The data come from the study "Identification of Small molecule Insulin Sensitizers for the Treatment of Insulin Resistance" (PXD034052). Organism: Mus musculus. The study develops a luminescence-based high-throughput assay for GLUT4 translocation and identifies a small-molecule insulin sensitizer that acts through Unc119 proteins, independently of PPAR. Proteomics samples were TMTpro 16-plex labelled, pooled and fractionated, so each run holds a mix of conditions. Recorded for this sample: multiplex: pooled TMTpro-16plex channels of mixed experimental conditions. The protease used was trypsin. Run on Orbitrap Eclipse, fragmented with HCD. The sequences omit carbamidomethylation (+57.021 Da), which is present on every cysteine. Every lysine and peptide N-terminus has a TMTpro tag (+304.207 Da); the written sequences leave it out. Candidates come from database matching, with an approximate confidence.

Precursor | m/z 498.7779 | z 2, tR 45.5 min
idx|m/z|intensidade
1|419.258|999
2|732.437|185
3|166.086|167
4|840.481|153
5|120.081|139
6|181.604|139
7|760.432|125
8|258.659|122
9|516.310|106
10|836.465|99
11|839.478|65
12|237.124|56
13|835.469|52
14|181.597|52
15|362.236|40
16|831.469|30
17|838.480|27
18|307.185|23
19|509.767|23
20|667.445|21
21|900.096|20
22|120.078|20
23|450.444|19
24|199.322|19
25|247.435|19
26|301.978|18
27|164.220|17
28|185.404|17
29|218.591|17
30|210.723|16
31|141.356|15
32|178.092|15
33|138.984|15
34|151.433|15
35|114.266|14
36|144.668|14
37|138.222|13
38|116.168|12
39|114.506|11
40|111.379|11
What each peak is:
y1	166.086
y2	237.124
b1	362.236
b2	419.258
b3	516.310
b5	760.432
b6	831.469
a5	732.437
imm(F)	120.081
Sequence: GGPPFAF
Posterior probability: 0.95
Mods: only the fixed ones
Chemical formula: C43[13C]7H70N8[15N]2O11
Calculated mass: 995.5401 Da
Matched intensity: 63%
Cleavages seen: 5 of 6
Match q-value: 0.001
Protein: Serine/arginine-rich splicing factor 1 (Srsf1, Q6PDM2)
Location: 52-58
Protein's organism: Mus musculus
Neutral mass: 995.541 Da
Peptide ends: one end was not made by the enzyme